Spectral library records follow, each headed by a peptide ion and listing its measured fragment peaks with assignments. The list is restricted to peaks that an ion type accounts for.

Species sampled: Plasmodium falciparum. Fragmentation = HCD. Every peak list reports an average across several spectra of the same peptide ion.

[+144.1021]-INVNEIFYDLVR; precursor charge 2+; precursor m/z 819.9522
(387.272 100) y3+
(372.237 53) b2+
(145.108 52) cleaved tag
(175.119 51) y1+
(1168.600 45) y9+
(714.391 44) b5+
(1381.712 38) y11+
(471.305 36) b3+
(443.310 36) a3+
(812.432 35) y6+
(925.515 33) y7+
(585.349 29) b4+
(136.076 25) imm Y
(258.193 24) b1+
(827.475 20) b6+
(230.198 18) a1+
(1054.558 17) y8+
(1267.668 16) y10+
(665.363 15) y5+
(502.299 13) y4+
(811.442 13) parent-NH3++
(426.167 12) internal FYD
(244.093 11) internal NE
(357.177 10) internal NEI
(274.188 8) y2+
(974.544 8) b7+
(257.161 7) y2-NH3+
(1364.688 7) y11-NH3+
(485.272 7) y4-NH3+
(457.204 7) internal NVNE
(586.344 7) b4+ isotope
(686.397 6) a5+
(158.092 6) y1-NH3+
(1151.576 6) y9-NH3+
(201.124 6) internal DL-CO
(283.144 6) internal FY-CO
(370.246 5) y3-NH3+
(214.119 5) internal NV
(229.118 5) internal DL
(539.250 5) internal IFYD
(185.165 5) internal LV-CO
(810.946 5) parent-H2O++
(1036.547 5) y8-H2O+
(243.134 4) internal EI
(213.160 4) internal LV
(226.082 4) internal NE-H2O
(344.242 4) a2+
(311.138 4) internal FY
(343.161 4) internal VNE
(186.124 4) internal NV-CO
(557.354 4) a4+
Estimated confidence: 0.99

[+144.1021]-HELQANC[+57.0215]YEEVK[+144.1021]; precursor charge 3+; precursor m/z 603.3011
(291.216 100) y1+
(390.286 38) y2+
(136.076 36) imm Y
(145.109 32) cleaved tag
(648.373 24) y4+
(326.682 21) b4++
(524.298 20) b3+
(652.358 20) b4+
(519.329 18) y3+
(411.213 17) b2+
(133.044 14) imm C(cam)
(501.319 14) y3-H2O+
(630.363 12) y4-H2O+
(837.439 11) b6+
(110.072 10) imm H
(723.398 10) b5+
(811.438 10) y5+
(419.223 9) b6++
(499.238 9) b7++
(102.055 8) imm E
(186.088 7) internal AN
(362.202 6) b5++
(101.071 6) imm Q
(282.170 5) b1+
(635.336 5) b4-NH3+
(293.115 4) internal YE
(265.120 4) internal YE-CO
Estimated confidence: 0.99

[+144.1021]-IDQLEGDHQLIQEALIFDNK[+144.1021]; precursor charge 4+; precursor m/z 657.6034
(291.216 100) y1+
(667.355 91) y4+
(405.260 77) y2+
(647.333 74) b10++
(590.790 65) b9++
(703.875 59) b11++
(867.945 56) b14++
(520.286 47) y3+
(767.903 46) b12++
(145.108 31) cleaved tag
Estimated confidence: 0.99

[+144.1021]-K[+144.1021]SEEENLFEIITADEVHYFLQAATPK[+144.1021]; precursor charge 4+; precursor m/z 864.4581
(503.259 100) b6++
(388.269 85) y2+
(697.856 83) b9++
(559.801 79) b7++
(291.216 29) y1+
(633.336 26) b8++
(1005.510 22) b6+
(754.399 21) b10++
(136.076 19) imm Y
(110.071 19) imm H
(489.316 17) y3+
(917.977 17) y15++
(446.238 17) b5++
(1118.592 16) b7+
(1031.562 13) y17++ isotope
(215.140 13) internal IT
(631.391 13) y5+
(1019.609 11) y8+
(277.119 10) internal FE
(974.526 9) y16++
(867.453 9) y14++
(145.108 9) cleaved tag
(560.354 9) y4+
(660.365 9) y10++
(759.456 8) y6+
(1020.599 8) y8+ isotope
(689.345 8) b9-NH3++
(242.150 8) internal LQ
(381.716 7) b4++
(1031.057 7) y17++
(872.531 7) y7+
(1183.664 7) y9+ isotope
(1095.581 7) y18++
(891.468 7) b5+
(1087.070 6) y18-NH3++
(1182.662 6) y9+
(494.747 6) b6-NH3++
(390.202 6) internal LFE
Estimated confidence: 0.99

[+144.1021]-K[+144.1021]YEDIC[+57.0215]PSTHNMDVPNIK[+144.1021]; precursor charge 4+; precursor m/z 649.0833
(615.394 100) y4+
(412.723 94) b4++
(291.214 31) y1+
(404.299 26) y2+
(518.341 24) y3+
(627.289 21) b13+++
(824.438 20) b4+
(549.280 19) b6++
(355.208 18) b3++
(545.267 15) b11+++
(714.463 12) y5+
(501.315 12) y3-NH3+
(937.523 9) b5+
(632.317 8) b8-H2O++
(110.071 6) imm H
(940.430 6) b13++
(498.174 6) internal HNMD
(469.267 5) b5++
(709.410 5) b3+
(145.107 5) cleaved tag
(290.688 4) b2++
(537.244 4) internal PSTHN
(212.102 3) internal PN
(817.397 3) b11++
(598.369 3) y4-NH3+
(960.528 3) y7+
(403.716 3) b4-H2O++
(829.488 3) y6+
Estimated confidence: 0.99